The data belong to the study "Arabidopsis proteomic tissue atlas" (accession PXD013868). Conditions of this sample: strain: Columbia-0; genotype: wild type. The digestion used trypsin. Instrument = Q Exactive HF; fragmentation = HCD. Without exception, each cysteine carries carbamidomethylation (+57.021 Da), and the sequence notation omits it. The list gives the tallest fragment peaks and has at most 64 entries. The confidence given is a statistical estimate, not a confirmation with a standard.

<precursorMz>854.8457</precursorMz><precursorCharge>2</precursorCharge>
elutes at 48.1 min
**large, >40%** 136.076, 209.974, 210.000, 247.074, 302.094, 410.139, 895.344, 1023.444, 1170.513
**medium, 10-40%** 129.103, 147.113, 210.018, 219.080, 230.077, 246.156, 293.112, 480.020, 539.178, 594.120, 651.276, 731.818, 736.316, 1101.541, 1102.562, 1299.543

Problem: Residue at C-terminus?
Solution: Lysine, K.

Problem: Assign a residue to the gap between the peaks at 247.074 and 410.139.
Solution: They sit 163.065 apart, and that matches tyrosine (Y) (residue mass 163.063).

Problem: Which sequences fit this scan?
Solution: DMYEFKEDCNTEK
Estimated probability: 0.99

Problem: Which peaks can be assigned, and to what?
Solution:
| m/z | ion |
|---|---|
| 147.11 | y1 |
| 651.28 | y5 |
| 895.34 | y7 |
| 1023.44 | y8 |
| 1170.51 | y9 |
| 1299.54 | y10 |
| 731.82 | y11(2+) |
| 247.07 | b2 |
| 410.14 | b3 |
| 539.18 | b4 |
| 129.10 | y1-H2O |
| 219.08 | a2 |
| 293.11 | internal YE |
| 136.08 | immonium Y |

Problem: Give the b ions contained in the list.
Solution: b2, b3 and b4.